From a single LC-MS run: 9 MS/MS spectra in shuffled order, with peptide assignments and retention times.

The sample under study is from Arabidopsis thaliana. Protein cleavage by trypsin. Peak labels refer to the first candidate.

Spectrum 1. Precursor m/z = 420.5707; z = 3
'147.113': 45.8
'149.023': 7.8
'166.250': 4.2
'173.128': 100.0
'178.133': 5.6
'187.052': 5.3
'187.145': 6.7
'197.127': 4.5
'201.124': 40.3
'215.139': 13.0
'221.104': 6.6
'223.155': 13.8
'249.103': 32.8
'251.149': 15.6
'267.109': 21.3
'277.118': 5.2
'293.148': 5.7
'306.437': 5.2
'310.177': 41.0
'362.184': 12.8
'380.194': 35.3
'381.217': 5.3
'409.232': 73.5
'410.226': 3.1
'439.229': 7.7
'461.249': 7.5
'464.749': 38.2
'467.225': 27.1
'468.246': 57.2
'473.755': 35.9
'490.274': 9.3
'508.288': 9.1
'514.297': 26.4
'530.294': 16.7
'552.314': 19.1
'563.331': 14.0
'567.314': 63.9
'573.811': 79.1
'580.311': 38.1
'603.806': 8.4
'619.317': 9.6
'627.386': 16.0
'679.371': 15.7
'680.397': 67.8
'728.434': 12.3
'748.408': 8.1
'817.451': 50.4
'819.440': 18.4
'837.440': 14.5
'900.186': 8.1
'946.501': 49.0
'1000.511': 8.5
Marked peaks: 147.113 y1 | 310.177 y2 | 381.217 y3 | 468.246 y4 | 567.314 y5 | 680.397 y6 | 817.451 y7 | 409.232 y7++ | 946.501 y8 | 473.755 y8++ | 530.294 y9++ | 573.811 y10++ | 201.124 b2 | 580.311 b5 | 293.148 y2-NH3 | 464.749 y8-H2O++ | 173.128 a2 | 552.314 a5 | 223.155 internal-HI-CO | 251.149 internal-HI | 267.109 internal-EH | 362.184 internal-IEH-H2O | 380.194 internal-IEH | 467.225 internal-SIEH
Likeliest peptide: LSIEHIVSAYK (0.99)
Retention time: 35.1 min

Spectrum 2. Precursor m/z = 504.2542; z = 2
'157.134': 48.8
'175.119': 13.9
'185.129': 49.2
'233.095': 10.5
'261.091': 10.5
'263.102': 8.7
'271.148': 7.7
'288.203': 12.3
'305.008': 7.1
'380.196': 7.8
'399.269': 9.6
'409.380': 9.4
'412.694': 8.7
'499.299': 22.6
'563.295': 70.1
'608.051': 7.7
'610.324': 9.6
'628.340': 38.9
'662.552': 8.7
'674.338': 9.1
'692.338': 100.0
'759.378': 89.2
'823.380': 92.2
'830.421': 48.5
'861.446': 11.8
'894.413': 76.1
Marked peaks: 175.119 y1 | 288.203 y2 | 563.295 y5 | 692.338 y6 | 823.380 y7 | 894.413 y8 | 185.129 b2 | 674.338 y6-H2O | 157.134 a2 | 233.095 internal-ME-CO | 261.091 internal-ME
Likeliest peptide: LAMEGMSLR (0.99)
Retention time: 24.2 min

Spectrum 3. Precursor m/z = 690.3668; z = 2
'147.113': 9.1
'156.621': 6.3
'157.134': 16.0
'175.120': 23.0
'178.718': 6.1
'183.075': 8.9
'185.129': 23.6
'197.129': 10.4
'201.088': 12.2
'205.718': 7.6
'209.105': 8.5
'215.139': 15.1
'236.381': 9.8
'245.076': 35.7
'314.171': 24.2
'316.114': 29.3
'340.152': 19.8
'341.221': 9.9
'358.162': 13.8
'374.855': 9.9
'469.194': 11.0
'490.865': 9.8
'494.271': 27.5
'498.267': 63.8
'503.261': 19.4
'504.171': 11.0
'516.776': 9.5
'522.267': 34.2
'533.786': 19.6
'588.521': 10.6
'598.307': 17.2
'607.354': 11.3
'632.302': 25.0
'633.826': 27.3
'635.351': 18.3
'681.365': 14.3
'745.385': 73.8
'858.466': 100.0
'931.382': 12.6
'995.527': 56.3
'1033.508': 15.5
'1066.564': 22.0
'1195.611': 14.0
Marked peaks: 175.120 y1 | 503.261 y4 | 632.302 y5 | 745.385 y6 | 858.466 y7 | 995.527 y8 | 498.267 y8++ | 1066.564 y9 | 533.786 y9++ | 1195.611 y10 | 598.307 y10++ | 633.826 y11++ | 185.129 b2 | 314.171 b3 | 522.267 b5 | 635.351 b6 | 494.271 b9-H2O++ | 157.134 a2 | 607.354 a6 | 681.365 precursor-H2O++ | 183.075 internal-AE-H2O | 201.088 internal-AE | 209.105 internal-AH
Likeliest peptide: IAEAHLLEQAER (0.99)
Retention time: 29.0 min

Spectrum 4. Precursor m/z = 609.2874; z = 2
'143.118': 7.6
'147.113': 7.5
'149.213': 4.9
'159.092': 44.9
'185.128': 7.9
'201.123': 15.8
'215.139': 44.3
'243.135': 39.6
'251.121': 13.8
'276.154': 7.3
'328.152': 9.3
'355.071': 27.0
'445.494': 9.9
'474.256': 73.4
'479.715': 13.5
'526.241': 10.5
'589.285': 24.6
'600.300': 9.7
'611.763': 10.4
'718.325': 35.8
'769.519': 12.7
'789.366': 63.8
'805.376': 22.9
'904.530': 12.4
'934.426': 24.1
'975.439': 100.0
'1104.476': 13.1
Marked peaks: 147.113 y1 | 276.154 y2 | 474.256 y4 | 589.285 y5 | 718.325 y6 | 789.366 y7 | 975.439 y8 | 1104.476 y9 | 243.135 b2 | 479.715 y8-NH3++ | 215.139 a2 | 328.152 internal-PTE | 159.092 imm. W
Likeliest peptide: IEWAEDPTEK (0.99)
Retention time: 28.0 min

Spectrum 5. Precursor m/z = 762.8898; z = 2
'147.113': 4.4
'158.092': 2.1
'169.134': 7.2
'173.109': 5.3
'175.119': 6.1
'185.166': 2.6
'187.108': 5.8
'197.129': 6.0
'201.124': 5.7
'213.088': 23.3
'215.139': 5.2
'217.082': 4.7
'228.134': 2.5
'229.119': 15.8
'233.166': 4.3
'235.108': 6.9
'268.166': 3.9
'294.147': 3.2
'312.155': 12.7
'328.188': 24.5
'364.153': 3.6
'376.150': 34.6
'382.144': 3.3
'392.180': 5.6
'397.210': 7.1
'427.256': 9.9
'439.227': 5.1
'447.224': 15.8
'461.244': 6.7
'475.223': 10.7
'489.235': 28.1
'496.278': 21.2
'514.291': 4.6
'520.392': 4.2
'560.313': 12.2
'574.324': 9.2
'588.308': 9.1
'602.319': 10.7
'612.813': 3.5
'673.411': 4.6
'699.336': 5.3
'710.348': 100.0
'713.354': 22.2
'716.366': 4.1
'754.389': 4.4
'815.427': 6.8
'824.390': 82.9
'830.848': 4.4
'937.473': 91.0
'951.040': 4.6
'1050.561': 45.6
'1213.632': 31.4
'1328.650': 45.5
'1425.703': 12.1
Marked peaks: 175.119 y1 | 439.227 y3 | 710.348 y6 | 824.390 y7 | 937.473 y8 | 1050.561 y9 | 1213.632 y10 | 1328.650 y11 | 1425.703 y12 | 713.354 y12++ | 197.129 b2 | 312.155 b3 | 475.223 b4 | 588.308 b5 | 815.427 b7 | 158.092 y1-NH3 | 294.147 b3-H2O | 169.134 a2 | 447.224 a4 | 213.088 internal-PD | 228.134 internal-LN | 376.150 internal-PDY | 392.180 internal-DYL | 489.235 internal-PDYL | 602.319 internal-PDYLL | 716.366 internal-PDYLLN
Likeliest peptide: VPDYLLNPSSYTR (0.99)
Retention time: 37.7 min

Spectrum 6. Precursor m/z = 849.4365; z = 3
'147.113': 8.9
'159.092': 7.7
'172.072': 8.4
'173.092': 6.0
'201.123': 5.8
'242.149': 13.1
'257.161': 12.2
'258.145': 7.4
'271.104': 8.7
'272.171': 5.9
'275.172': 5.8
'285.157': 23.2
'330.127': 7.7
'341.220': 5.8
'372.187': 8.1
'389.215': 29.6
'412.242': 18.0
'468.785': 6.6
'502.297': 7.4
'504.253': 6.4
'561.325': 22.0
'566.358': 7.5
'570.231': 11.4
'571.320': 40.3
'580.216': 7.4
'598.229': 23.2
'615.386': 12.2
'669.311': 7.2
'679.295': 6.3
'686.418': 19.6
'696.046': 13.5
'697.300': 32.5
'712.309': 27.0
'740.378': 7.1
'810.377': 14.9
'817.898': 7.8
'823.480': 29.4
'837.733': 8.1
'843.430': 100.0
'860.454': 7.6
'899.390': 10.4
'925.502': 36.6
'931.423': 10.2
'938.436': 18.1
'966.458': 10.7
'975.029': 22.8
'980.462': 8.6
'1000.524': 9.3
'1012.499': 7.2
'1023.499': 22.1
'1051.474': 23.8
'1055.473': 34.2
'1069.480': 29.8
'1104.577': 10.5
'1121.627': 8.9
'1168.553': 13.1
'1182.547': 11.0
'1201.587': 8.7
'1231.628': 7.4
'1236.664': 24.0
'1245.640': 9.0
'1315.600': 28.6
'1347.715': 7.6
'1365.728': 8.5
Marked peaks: 147.113 y1 | 275.172 y2 | 389.215 y3 | 502.297 y4 | 615.386 y5 | 686.418 y6 | 823.480 y7 | 412.242 y7++ | 468.785 y8++ | 1121.627 y10 | 561.325 y10++ | 1236.664 y11 | 925.502 y16++ | 975.029 y17++ | 330.127 b3 | 598.229 b5 | 697.300 b6 | 810.377 b7 | 938.436 b8 | 1069.480 b9 | 1182.547 b10 | 966.458 b17++ | 257.161 y2-H2O | 258.145 y2-NH3 | 372.187 y3-NH3 | 1347.715 y12-NH3 | 860.454 y15-NH3++ | 580.216 b5-H2O | 679.295 b6-H2O | 1051.474 b9-H2O | 173.092 a2 | 570.231 a5 | 843.430 precursor-H2O+++ | 242.149 internal-LQ | 341.220 internal-VLQ
Likeliest peptide: EAEMHVLQMIQDGQIHALINQK (0.99)
Retention time: 43.8 min

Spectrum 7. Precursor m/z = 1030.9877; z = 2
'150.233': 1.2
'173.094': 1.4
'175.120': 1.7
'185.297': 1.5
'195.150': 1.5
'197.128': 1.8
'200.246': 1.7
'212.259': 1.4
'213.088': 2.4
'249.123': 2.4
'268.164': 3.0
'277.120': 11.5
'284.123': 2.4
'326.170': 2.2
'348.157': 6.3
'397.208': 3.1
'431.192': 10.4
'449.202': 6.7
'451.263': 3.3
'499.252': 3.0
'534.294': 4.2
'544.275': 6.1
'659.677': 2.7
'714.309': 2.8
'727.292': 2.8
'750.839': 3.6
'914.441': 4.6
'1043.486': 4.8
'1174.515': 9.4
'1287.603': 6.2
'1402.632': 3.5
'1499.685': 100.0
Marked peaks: 175.120 y1 | 451.263 y3 | 914.441 y7 | 1043.486 y8 | 1174.515 y9 | 1287.603 y10 | 1402.632 y11 | 1499.685 y12 | 277.120 b2 | 348.157 b3 | 449.202 b4 | 431.192 b4-H2O | 544.275 b5-H2O | 249.123 a2 | 173.094 internal-AT | 213.088 internal-PD | 326.170 internal-LPD
Likeliest peptide: FEATLPDIMESFNDLYR (0.99)
Retention time: 48.9 min

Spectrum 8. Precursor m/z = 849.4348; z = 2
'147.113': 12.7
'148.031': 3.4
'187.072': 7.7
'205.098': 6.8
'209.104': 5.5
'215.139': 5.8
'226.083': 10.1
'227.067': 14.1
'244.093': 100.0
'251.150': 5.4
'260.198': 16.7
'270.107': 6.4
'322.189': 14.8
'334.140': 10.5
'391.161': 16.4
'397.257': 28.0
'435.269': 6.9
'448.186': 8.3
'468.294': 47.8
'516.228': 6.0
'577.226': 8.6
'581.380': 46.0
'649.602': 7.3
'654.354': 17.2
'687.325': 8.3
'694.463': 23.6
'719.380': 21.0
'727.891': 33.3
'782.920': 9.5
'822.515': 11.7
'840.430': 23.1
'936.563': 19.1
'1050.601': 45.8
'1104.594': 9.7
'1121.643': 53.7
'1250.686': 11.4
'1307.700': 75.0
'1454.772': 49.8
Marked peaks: 147.113 y1 | 260.198 y2 | 397.257 y3 | 468.294 y4 | 581.380 y5 | 694.463 y6 | 822.515 y7 | 936.563 y8 | 1050.601 y9 | 1121.643 y10 | 1250.686 y11 | 1307.700 y12 | 654.354 y12++ | 1454.772 y13 | 727.891 y13++ | 244.093 b2 | 391.161 b3 | 448.186 b4 | 577.226 b5 | 719.380 y13-NH3++ | 782.920 y14-H2O++ | 226.083 b2-H2O | 227.067 b2-NH3 | 840.430 precursor-H2O++ | 187.072 internal-GE | 205.098 internal-FG | 209.104 internal-AH | 251.150 internal-HL | 322.189 internal-IAH | 334.140 internal-FGE | 435.269 internal-IIAH
Likeliest peptide: DQFGEANNQIIAHLK (0.99)
Retention time: 35.5 min

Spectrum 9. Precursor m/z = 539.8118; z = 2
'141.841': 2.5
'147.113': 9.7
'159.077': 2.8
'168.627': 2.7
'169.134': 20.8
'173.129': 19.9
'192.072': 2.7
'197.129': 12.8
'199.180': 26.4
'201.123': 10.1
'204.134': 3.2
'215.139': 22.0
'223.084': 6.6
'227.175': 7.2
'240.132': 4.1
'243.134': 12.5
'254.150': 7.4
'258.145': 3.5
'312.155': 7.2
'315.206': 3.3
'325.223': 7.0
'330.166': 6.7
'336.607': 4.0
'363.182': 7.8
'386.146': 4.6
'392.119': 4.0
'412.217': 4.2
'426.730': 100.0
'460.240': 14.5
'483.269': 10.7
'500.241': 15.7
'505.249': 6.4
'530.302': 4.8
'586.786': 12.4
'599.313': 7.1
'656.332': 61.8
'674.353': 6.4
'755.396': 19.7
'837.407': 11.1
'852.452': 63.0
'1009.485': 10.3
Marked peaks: 363.182 y3 | 500.241 y4 | 599.313 y5 | 656.332 y6 | 755.396 y7 | 852.452 y8 | 426.730 y8++ | 483.269 y9++ | 227.175 b2 | 199.180 a2 | 169.134 internal-PV-CO | 197.129 internal-PV | 254.150 internal-PVG
Likeliest peptide: ILPVGVHMGR (0.99)
Retention time: 31.0 min